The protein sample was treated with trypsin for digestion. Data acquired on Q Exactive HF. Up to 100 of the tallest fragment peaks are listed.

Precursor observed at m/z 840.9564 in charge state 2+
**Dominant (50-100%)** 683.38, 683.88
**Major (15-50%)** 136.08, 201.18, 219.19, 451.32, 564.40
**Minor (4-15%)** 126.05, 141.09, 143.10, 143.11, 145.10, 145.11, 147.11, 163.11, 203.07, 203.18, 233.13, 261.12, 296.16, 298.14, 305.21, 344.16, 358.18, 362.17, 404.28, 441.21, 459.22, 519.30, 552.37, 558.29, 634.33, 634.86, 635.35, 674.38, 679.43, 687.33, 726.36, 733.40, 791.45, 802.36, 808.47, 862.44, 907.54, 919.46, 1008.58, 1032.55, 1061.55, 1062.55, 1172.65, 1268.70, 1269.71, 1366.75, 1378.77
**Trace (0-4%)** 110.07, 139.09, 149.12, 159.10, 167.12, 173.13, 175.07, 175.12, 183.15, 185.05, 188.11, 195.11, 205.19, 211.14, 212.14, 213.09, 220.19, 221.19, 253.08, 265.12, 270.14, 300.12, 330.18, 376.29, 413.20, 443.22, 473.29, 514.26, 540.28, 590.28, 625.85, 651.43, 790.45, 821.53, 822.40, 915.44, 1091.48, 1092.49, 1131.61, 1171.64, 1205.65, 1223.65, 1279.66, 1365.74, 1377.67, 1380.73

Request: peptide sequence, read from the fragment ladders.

Precursor m/z = 840.9564, charge = 2+, neutral mass = 1679.898 Da.

With water plus a proton (19.018) as the starting point, the y ladder from the C-terminus reads:
y1 451.32: +432.30 = K(+304.21)
y2 564.40: +113.08 = L/I
y3 679.43: +115.03 = D
y4 808.47: +129.04 = E
y5 907.54: +99.07 = V
y6 1008.58: +101.04 = T
y7 1171.64: +163.06 = Y
y8 1268.70: +97.06 = P
y9 1365.74: +97.04 = P
Spacing between the final y ion and MH+: 315.17 = a gap, not read here

For the b series, read from the N-terminus and start from a proton (1.007):
b2 203.07: +202.06 = possibly A + M, or D + S (order not shown)
b4 413.20: +210.13 = possibly L/I + P (order not shown)

The complement of y 1365.74 lies 113.10 from b 203.07: L/I

Combined: [202.06]LPPYTVEDLK(+304.21). These steps give only the mass of each gap. Leu and Ile weigh the same, so both are written L.

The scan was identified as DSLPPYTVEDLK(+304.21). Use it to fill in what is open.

202.06 Da is DS, whose residues add up to 202.059.
The peptide's calculated mass is 1679.892 Da.

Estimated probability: 0.99
Peak annotations: [(683.88, "y9^2 isotope"), (683.38, "y9^2"), (451.32, "y1"), (564.40, "y2"), (136.08, "imm(Y)"), (808.47, "y4"), (298.14, "b3-H2O"), (1008.58, "y6"), (358.18, "int. PPY"), (907.54, "y5"), (679.43, "y3"), (1268.70, "y8"), (459.22, "int. PPYT"), (203.07, "b2"), (362.17, "int. PYT"), (674.38, "y9-H2O^2"), (634.86, "y8^2"), (1366.75, "y9 isotope"), (791.45, "y4-NH3"), (558.29, "int. PPYTV"), (687.33, "int. PPYTVE"), (344.16, "int. PYT-H2O"), (1171.64, "y7"), (1365.74, "y9"), (590.28, "int. PYTVE"), (625.85, "y8-H2O^2"), (175.07, "a2"), (185.05, "b2-H2O"), (413.20, "b4")]